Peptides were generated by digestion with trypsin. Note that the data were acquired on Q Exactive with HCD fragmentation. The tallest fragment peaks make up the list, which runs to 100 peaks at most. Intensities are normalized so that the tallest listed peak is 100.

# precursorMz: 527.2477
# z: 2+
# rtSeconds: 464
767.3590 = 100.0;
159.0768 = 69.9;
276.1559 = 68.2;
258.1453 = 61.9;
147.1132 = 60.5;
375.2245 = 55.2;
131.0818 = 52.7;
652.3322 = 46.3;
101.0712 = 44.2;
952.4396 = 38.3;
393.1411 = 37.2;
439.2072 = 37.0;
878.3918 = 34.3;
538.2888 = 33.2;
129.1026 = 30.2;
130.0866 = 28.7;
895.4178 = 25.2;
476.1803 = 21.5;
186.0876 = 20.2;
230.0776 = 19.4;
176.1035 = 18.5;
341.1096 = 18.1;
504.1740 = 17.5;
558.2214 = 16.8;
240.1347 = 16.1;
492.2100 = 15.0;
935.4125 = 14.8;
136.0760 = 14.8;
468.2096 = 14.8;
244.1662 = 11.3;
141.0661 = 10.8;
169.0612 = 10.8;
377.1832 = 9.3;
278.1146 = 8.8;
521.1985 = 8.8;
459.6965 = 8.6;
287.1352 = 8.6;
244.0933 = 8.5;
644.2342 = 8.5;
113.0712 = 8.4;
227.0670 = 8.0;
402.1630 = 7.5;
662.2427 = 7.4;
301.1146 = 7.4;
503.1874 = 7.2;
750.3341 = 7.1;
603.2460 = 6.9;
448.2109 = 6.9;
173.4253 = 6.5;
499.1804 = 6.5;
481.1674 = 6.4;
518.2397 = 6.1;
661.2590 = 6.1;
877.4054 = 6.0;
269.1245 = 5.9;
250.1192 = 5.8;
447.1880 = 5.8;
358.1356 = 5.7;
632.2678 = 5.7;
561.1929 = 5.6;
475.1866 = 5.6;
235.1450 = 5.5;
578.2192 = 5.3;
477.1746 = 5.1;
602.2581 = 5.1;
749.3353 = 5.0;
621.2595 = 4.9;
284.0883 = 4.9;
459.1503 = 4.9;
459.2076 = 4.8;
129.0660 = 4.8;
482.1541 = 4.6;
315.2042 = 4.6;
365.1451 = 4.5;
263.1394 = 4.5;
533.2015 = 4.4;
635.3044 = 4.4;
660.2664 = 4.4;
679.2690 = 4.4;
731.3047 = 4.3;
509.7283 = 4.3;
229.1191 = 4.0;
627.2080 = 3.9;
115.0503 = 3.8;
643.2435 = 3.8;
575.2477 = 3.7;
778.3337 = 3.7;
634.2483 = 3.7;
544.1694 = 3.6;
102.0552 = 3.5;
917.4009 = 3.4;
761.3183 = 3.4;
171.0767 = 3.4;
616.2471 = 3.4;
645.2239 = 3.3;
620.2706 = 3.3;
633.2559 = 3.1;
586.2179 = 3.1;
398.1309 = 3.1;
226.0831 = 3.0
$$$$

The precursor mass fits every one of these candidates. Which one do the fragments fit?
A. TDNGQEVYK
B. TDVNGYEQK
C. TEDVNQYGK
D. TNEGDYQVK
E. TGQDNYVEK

The answer is E. Ion matches (b and y): 3 for A, 2 for B, 2 for C, 4 for D and 14 for E.

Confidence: 99%
Peak assignments: y1 (147.11), y2 (276.16), y3 (375.22), y4 (538.29), y5 (652.33), y6 (767.36), y7 (895.42), y7^2 (448.21), y8 (952.44), b2 (159.08), b3 (287.14), b4 (402.16), b6 (679.27), b7 (778.33), y1-H2O (129.10), y1-NH3 (130.09), y2-H2O (258.15), y5-NH3 (635.30), y6-NH3 (750.33), y7-H2O (877.41), y7-NH3 (878.39), y7-H2O^2 (439.21), y8-NH3 (935.41), y8-NH3^2 (468.21), b2-H2O (141.07), b3-H2O (269.12), b5-NH3 (499.18), b6-H2O (661.26), b6-NH3 (662.24), b7-NH3 (761.32), a2 (131.08), p-H2O^2 (518.24), internal GQ (186.09), internal VE (229.12), internal DN (230.08), internal YV-CO (235.15), internal QD (244.09), internal NY-CO (250.12), internal YV (263.14), internal NY (278.11), internal GQD (301.11), internal QDN (358.14), internal NYV (377.18), internal DNY (393.14), internal DNYV (492.21), internal QDNY (521.20), Imm-Q (101.07), Imm-E (102.06), Imm-Y (136.08)